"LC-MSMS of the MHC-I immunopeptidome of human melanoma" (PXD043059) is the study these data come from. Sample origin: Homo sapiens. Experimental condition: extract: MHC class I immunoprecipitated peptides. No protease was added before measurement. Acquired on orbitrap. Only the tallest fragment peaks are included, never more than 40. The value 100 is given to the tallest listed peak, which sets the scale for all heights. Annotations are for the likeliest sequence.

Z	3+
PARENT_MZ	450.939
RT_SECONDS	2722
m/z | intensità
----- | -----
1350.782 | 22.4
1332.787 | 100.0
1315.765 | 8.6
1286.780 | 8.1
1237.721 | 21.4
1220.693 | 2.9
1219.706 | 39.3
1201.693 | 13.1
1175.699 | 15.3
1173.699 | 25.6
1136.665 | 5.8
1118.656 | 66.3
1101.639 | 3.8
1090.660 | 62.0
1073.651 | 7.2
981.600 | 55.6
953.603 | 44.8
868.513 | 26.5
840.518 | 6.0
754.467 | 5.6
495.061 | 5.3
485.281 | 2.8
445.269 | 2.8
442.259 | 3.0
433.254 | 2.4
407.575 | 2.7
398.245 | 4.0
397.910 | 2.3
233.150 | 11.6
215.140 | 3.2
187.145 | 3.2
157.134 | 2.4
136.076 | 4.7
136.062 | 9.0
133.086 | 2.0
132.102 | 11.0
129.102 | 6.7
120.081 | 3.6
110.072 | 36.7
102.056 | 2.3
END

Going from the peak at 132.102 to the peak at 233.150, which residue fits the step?
Peak-to-peak difference 101.048; matches threonine (T), residue mass 101.048.

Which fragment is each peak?
132.102 → y(1)+
233.150 → y(2)+
485.281 → b(4)+
754.467 → b(6)+
868.513 → b(7)+
981.600 → b(8)+
1118.656 → b(9)+
1219.706 → b(10)+
215.140 → y(2)-H2O+
1101.639 → b(9)-NH3+
1201.693 → b(10)-H2O+
840.518 → a(7)+
953.603 → a(8)+
1090.660 → a(9)+
110.072 → H immonium

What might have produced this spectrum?
RLQSLRNIHTL (0.99)

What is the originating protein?
E3 ubiquitin-protein ligase synoviolin (SYVN1, Q86TM6), residues 503 to 513.

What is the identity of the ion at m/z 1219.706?
The identity of the m/z 1219.706 peak is b(10)+: the first 10 residues (RLQSLRNIHT), charge 1+.